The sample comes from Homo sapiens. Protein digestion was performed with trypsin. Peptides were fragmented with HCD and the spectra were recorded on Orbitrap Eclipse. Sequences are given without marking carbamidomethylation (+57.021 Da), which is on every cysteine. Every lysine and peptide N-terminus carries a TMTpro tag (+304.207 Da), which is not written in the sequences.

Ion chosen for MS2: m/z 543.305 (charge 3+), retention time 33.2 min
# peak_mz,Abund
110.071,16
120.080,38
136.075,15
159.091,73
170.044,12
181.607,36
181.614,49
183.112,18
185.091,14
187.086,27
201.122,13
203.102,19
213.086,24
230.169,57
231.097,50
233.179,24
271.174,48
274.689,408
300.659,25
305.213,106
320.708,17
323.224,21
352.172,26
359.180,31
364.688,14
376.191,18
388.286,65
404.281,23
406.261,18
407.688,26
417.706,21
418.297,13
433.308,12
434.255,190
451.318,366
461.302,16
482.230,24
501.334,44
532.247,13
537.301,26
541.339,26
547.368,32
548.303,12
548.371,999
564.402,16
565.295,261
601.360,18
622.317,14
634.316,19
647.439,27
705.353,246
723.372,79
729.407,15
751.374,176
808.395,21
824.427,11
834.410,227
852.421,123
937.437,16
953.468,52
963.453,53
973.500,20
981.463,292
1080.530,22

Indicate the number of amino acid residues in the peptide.
It has 8 residues.

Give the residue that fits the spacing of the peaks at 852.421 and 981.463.
Gap 129.042: glutamate (E), residue mass 129.043.

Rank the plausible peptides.
EMWTEVPK [0.99]

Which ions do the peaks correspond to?
  451.318 y1
  548.371 y2
  274.689 y2^2
  647.439 y3
  434.255 b1
  565.295 b2
  751.374 b3
  852.421 b4
  981.463 b5
  1080.530 b6
  433.308 y1-18
  834.410 b4-18
  963.453 b5-18
  406.261 a1
  723.372 a3
  824.427 a4
  953.468 a5
  537.301 prec-18^3
  203.102 internal-TE-28
  213.086 internal-TE-18
  231.097 internal-TE
  159.091 imm. W
  305.213 intact tag

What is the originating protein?
Small nuclear ribonucleoprotein Sm D2 (SNRPD2, P62316), residues 72 to 79.

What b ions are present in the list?
b1, b2, b3, b4, b5 and b6.

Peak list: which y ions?
y1, y2 and y3.

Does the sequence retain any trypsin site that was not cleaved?
No missed sites.